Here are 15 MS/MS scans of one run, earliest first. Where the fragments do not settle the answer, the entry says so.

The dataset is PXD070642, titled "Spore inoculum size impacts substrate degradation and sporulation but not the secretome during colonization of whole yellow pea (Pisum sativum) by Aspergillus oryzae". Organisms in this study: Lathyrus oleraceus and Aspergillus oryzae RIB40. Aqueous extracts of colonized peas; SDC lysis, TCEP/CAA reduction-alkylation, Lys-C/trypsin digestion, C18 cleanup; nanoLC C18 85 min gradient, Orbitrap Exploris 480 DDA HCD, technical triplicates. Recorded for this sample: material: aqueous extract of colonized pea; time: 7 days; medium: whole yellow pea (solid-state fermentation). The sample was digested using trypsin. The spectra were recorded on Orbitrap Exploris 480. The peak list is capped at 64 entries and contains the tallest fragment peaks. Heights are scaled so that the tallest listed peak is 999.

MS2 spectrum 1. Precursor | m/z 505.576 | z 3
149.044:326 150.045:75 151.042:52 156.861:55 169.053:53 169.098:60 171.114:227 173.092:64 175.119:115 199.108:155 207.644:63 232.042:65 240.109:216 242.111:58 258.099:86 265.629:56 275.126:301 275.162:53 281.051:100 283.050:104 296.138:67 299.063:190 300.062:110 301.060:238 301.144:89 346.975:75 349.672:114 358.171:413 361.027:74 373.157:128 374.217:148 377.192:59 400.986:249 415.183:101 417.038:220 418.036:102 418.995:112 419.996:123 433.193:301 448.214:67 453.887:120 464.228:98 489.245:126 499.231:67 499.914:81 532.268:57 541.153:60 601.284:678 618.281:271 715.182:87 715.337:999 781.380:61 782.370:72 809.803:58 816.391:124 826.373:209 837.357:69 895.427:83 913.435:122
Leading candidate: HHSAPAPTPEDQAR selected as M+1 [99%]
Precursor neutral mass: 1513.706 Da (M+1 peak)
Fragment assignments: y1 +R at 175.119, y3 +QA at 374.217, y4 +D at 489.245, y5 +E at 618.281, y6 +P at 715.337, y6++ at 358.171, y7 +T at 816.391, y8 +P at 913.435, b2 +HH at 275.126, b4 +SA at 433.193, b5++ +P at 265.629, b6 +A at 601.284, b6++ at 301.144, b7++ +P at 349.672, y8-H2O at 895.427, y8-H2O++ at 448.214, y10-H2O++ at 532.268, b4-H2O at 415.183, b8-H2O at 781.380, parent-H2O+++ at 499.231, int. AP at 169.098, int. PT-CO at 171.114, int. PT at 199.108, int. HSA at 296.138

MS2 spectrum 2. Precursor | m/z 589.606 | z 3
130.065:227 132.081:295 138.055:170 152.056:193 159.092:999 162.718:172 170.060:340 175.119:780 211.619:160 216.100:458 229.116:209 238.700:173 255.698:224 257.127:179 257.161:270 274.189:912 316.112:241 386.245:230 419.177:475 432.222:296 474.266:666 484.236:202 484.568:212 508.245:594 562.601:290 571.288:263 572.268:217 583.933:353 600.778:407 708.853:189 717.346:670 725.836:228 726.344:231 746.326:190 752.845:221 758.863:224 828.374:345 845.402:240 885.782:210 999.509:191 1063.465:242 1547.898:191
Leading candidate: WEHLHAM(ox)QEGVQER selected as M+1 [98%]
Precursor neutral mass: 1765.796 Da (M+1 peak)
Fragment assignments: y1 +R at 175.119, y3 +QE at 432.222, y6 +EGV at 717.346, y7 +Q at 845.402, y9 +AM(ox) at 1063.465, y10++ +H at 600.778, y12++ +HL at 725.836, y5-NH3 at 571.288, y7-NH3 at 828.374, imm. W at 159.092, y12++ isotope at 726.344

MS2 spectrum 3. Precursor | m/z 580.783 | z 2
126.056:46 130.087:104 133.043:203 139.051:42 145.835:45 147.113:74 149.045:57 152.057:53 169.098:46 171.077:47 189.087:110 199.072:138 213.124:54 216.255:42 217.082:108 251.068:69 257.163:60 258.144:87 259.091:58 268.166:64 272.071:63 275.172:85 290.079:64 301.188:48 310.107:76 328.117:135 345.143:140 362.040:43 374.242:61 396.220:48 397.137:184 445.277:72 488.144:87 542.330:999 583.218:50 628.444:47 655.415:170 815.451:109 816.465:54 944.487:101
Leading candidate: ESEC(cam)LPAVQK [99%]
Precursor neutral mass: 1159.551 Da
Fragment assignments: y1 +K at 147.113, y2 +Q at 275.172, y3 +V at 374.242, y4 +A at 445.277, y5 +P at 542.330, y6 +L at 655.415, y7 +C(cam) at 815.451, y8 +E at 944.487, b2 +ES at 217.082, y1-NH3 at 130.087, y2-H2O at 257.163, y2-NH3 at 258.144, b2-H2O at 199.072, b3-H2O at 328.117, b4-H2O at 488.144, a2 at 189.087, int. PA at 169.098, int. PAV at 268.166, int. EC(cam)-H2O at 272.071, int. EC(cam) at 290.079, imm. C(cam) at 133.043

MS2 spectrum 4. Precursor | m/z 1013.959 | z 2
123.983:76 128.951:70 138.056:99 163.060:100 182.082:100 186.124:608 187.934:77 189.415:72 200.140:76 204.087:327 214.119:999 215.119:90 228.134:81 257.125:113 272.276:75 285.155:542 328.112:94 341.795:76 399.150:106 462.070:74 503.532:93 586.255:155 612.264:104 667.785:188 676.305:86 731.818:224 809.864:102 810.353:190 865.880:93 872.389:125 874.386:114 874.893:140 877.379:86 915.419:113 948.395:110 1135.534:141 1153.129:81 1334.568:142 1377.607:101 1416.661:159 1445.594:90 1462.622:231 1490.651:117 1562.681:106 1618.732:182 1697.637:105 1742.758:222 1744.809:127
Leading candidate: NVAPDDPDHSITGGNQQVY [80%]; else none of these [20%]
Precursor neutral mass: 2025.903 Da
Fragment assignments: y1 +Y at 182.082, y16 at 1742.758, b2 +NV at 214.119, b3 +A at 285.155, b6 +PDD at 612.264, b15 at 1490.651, b16 +Q at 1618.732, b16++ at 809.864, a2 at 186.124, int. PDD at 328.112, int. APDD at 399.150

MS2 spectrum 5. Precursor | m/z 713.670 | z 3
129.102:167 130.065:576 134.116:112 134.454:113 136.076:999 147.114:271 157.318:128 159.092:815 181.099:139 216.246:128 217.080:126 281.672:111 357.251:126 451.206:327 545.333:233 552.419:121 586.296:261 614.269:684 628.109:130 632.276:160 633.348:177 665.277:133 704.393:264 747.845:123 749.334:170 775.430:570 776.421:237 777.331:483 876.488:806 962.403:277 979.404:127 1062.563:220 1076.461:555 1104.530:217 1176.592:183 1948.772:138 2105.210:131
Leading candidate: HGAGGAYYGQNWTAASTNAIK selected as M+1 [98%]
Precursor neutral mass: 2137.988 Da (M+1 peak)
Fragment assignments: y1 +K at 147.114, y6 at 633.348, y7 +A at 704.393, y8 +A at 775.430, y9 +T at 876.488, y10 +W at 1062.563, y11 +N at 1176.592, b6 at 451.206, b7 +Y at 614.269, b8 +Y at 777.331, b10 +GQ at 962.403, b11 +N at 1076.461, y1-H2O at 129.102, a8 at 749.334, imm. Y at 136.076, imm. W at 159.092

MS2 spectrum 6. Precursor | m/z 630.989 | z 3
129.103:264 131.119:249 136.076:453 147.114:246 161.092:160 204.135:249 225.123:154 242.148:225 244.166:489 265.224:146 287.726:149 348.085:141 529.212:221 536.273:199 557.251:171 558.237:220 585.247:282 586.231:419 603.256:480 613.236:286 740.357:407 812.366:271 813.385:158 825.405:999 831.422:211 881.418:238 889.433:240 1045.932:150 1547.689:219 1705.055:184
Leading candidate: IQGISNPSGALSSGGLGEPK plus a sodium ion in place of a proton (+21.982 Da), site not determined [40%]; else none of these [60%]
Precursor neutral mass: 1889.945 Da
Fragment assignments: y1 +K at 147.114, y2 +P at 244.166, y16++ at 740.357, y18++ +GI at 825.405, y19++ +Q at 889.433, b2 +IQ at 242.148, y1-H2O at 129.103, b2-NH3 at 225.123

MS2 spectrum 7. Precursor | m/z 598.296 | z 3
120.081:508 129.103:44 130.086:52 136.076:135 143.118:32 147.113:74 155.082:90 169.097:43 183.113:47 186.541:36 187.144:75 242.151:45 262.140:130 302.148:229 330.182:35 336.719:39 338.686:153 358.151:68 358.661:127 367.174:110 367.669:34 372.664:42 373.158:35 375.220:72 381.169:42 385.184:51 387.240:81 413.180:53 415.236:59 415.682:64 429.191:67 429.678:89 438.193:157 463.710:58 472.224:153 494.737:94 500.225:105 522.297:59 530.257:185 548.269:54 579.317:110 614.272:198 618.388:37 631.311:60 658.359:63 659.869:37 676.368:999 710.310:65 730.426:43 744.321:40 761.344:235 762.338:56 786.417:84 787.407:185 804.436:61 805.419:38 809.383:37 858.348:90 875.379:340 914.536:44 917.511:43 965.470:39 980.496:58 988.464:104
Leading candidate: YGHAANFNLQPGFIDK selected as M+1 [99%]
Precursor neutral mass: 1791.866 Da (M+1 peak)
Fragment assignments: y1 +K at 147.113, y2 +D at 262.140, y3 +I at 375.220, y4 +F at 522.297, y5 +G at 579.317, y6 +P at 676.368, y6++ at 338.686, y7 +Q at 804.436, y8 +L at 917.511, y14++ at 786.417, b3 +YGH at 358.151, b4 +A at 429.191, b5 +A at 500.225, b6 +N at 614.272, b7 +F at 761.344, b7++ at 381.169, b8 +N at 875.379, b8++ at 438.193, b9 +L at 988.464, b9++ at 494.737, y1-H2O at 129.103, y1-NH3 at 130.086, y6-H2O at 658.359, y7-NH3 at 787.407, b7-NH3 at 744.321, b7-NH3++ at 372.664, b8-NH3 at 858.348, b8-NH3++ at 429.678, int. PG at 155.082, int. LQ at 242.151, int. PGF at 302.148, int. PGFI at 415.236, imm. F at 120.081, imm. Y at 136.076

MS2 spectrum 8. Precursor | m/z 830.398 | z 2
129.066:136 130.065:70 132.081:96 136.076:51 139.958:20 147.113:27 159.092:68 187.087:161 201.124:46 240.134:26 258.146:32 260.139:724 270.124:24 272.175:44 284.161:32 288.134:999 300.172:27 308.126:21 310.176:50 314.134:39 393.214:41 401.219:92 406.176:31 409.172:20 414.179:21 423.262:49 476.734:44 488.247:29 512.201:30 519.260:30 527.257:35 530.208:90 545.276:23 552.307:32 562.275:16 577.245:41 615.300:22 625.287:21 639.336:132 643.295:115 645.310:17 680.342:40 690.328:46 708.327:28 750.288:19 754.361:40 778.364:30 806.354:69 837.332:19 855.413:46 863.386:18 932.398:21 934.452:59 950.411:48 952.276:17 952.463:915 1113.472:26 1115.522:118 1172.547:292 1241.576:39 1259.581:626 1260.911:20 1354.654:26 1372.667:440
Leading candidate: TWLSGYPTDSELYK [99%]
Precursor neutral mass: 1658.781 Da
Fragment assignments: y1 +K at 147.113, y2 +Y at 310.176, y3 +L at 423.262, y4 +E at 552.307, y5 +S at 639.336, y6 +D at 754.361, y7 +T at 855.413, y8 +P at 952.463, y8++ at 476.734, y9 +Y at 1115.522, y10 +G at 1172.547, y11 +S at 1259.581, y12 +L at 1372.667, b2 +TW at 288.134, b3 +L at 401.219, b4 +S at 488.247, b5 +G at 545.276, y8-H2O at 934.452, y11-H2O at 1241.576, y12-H2O at 1354.654, b2-H2O at 270.124, b5-H2O at 527.257, b6-H2O at 690.328, a2 at 260.139, int. LS at 201.124, int. LSG-H2O at 240.134, int. LSG at 258.146, int. WL-CO at 272.175, int. WL at 300.172, int. SGY at 308.126, int. PTD at 314.134, int. PTDSE at 530.208, int. PTDSEL at 643.295, imm. Y at 136.076, imm. W at 159.092

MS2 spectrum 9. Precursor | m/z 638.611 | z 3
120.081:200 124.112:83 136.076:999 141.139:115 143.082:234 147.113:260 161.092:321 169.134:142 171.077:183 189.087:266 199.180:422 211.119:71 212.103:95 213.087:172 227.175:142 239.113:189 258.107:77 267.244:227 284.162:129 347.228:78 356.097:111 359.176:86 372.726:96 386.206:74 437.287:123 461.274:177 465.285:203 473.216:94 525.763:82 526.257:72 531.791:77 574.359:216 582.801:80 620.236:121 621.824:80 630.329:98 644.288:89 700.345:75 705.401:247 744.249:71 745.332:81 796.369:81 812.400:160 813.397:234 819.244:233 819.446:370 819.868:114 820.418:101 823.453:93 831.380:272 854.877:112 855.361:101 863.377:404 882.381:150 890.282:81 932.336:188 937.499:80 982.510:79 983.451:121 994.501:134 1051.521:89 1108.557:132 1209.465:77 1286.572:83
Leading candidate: STSGSM(ox)DDLYNMINTVK + a sodium ion in place of a proton (+21.982 Da) (site open) [90%]
Precursor neutral mass: 1912.811 Da
Fragment assignments: y1 +K at 147.113, y3 +TV at 347.228, y4 +N at 461.274, y5 +I at 574.359, y6 +M at 705.401, y7 +N at 819.446, y8 +Y at 982.510, y14++ at 819.868, y15++ +S at 863.377, b2 +ST at 189.087, b8 at 819.244, b9 +L at 932.336, y15-CH4SO++ at 831.380, y15-NH3++ at 854.877, b2-H2O at 171.077, b3-H2O at 258.107, a2 at 161.092, int. NMI at 359.176, imm. Y at 136.076

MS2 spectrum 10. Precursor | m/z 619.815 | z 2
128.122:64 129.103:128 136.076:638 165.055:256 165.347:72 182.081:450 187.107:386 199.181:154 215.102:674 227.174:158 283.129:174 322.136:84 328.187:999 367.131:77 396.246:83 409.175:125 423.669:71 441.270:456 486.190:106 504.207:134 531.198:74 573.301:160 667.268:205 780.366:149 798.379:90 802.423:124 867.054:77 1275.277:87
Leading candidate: DVIILGGGSSGTY [90%]
Precursor neutral mass: 1237.615 Da
Fragment assignments: y1 +Y at 182.081, y2 +T at 283.129, b2 +DV at 215.102, b3 +I at 328.187, b4 +I at 441.270, y3-H2O at 322.136, y4-H2O at 409.175, y8-H2O at 667.268, a2 at 187.107, int. II-CO at 199.181, int. II at 227.174, imm. Y at 136.076

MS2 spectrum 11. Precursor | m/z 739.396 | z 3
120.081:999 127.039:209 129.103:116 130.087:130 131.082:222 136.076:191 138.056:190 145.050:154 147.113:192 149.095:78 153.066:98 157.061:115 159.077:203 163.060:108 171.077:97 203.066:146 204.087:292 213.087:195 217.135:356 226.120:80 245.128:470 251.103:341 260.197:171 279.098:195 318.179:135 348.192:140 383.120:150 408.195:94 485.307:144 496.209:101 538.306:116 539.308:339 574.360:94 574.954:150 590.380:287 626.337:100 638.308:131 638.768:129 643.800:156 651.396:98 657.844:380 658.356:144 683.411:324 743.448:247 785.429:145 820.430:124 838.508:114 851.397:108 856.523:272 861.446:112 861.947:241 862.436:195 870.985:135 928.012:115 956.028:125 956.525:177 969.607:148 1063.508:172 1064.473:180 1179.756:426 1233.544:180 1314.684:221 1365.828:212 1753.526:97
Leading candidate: SAFGNNM(ox)IGEPLLITRPEIK [90%]
Precursor neutral mass: 2215.166 Da
Fragment assignments: y1 +K at 147.113, y2 +I at 260.197, y6 at 743.448, y7 +I at 856.523, y8 +L at 969.607, y8++ at 485.307, y10 +PL at 1179.756, y10++ at 590.380, y12 +GE at 1365.828, y12++ at 683.411, y17++ at 956.028, b2 +SA at 159.077, y1-H2O at 129.103, y1-NH3 at 130.087, y7-H2O at 838.508, a2 at 131.082, imm. F at 120.081, y17++ isotope at 956.525

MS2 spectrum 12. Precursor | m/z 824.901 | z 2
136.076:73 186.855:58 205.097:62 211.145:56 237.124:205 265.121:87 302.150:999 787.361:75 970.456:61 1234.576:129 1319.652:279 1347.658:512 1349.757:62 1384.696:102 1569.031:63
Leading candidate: TYSNEDTRPVALPW [90%]
Precursor neutral mass: 1647.787 Da
Fragment assignments: y1 +W at 205.097, y2 +P at 302.150, y12 at 1384.696, b2 +TY at 265.121, b11 at 1234.576, b12 +L at 1347.658, a2 at 237.124, int. LP at 211.145, imm. Y at 136.076

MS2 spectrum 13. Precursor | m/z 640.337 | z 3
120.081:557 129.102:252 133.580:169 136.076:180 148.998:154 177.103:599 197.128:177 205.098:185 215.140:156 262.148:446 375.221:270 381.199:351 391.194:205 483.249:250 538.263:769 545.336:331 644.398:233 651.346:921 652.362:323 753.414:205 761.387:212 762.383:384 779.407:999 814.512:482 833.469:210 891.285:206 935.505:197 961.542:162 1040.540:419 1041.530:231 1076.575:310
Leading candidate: VPVLQDTETGVQIFESR selected as M+1 [99%]
Precursor neutral mass: 1917.989 Da (M+1 peak)
Fragment assignments: y2 +SR at 262.148, y3 +E at 391.194, y4 +F at 538.263, y5 +I at 651.346, y6 +Q at 779.407, y8 +GV at 935.505, b2 +VP at 197.128, b6 at 652.362, b7 +T at 753.414, b10 +ETG at 1040.540, y6-H2O at 761.387, y6-NH3 at 762.383, y6-H2O++ at 381.199, imm. F at 120.081

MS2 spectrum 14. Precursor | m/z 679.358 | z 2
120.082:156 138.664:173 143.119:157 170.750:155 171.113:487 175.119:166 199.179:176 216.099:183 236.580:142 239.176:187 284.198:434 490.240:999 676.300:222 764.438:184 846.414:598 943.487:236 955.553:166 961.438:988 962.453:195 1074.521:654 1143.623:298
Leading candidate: VAIIDGLADPW(diox)R [90%]
Precursor neutral mass: 1356.701 Da
Fragment assignments: y1 +R at 175.119, y3 +PW(diox) at 490.240, y5 +AD at 676.300, y7 +GL at 846.414, y8 +D at 961.438, y9 +I at 1074.521, b2 +VA at 171.113, b3 +I at 284.198, a2 at 143.119

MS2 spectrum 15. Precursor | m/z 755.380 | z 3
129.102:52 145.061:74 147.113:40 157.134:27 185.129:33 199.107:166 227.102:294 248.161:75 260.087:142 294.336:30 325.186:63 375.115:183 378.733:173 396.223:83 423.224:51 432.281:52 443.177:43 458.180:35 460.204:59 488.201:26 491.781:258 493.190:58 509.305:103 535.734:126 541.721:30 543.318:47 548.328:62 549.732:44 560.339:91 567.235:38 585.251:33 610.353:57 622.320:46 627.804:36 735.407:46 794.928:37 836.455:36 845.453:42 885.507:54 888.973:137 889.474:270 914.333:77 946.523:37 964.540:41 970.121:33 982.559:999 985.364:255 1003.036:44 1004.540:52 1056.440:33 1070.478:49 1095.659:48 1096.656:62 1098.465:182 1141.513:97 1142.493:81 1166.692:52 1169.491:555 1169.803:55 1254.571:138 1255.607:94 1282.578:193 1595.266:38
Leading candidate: SGDDISTTDALALPEPVQALTK with a sodium ion in place of a proton (+21.982 Da) (unlocalised) [90%]
Precursor neutral mass: 2263.118 Da
Fragment assignments: y1 +K at 147.113, y2 +T at 248.161, y4 +AL at 432.281, y5 +Q at 560.339, y7++ +PV at 378.733, y8 +E at 885.507, y9 +P at 982.559, y9++ at 491.781, y10 +L at 1095.659, y10++ at 548.328, y11 +A at 1166.692, y15++ at 794.928, y16++ +T at 845.453, y17++ +S at 888.973, y19++ +DI at 1003.036, b2 +SG at 145.061, b3 +D at 260.087, b4 +D at 375.115, b5 +I at 488.201, b9 at 914.333, b10 +A at 985.364, b11 +L at 1098.465, b12 +A at 1169.491, b13 +L at 1282.578, y1-H2O at 129.102, y5-NH3 at 543.318, y9-H2O at 964.540, y14-H2O++ at 735.407, y16-H2O++ at 836.455, a5 at 460.204, int. AL-CO at 157.134, int. AL at 185.129, int. PE-CO at 199.107, int. PE at 227.102, int. PVQ at 325.186, int. PVQA at 396.223, int. PEPV at 423.224, int. PVQAL at 509.305, int. PVQALT at 610.353, int. PEPVQA at 622.320, y17++ isotope at 889.474, y10 isotope at 1096.656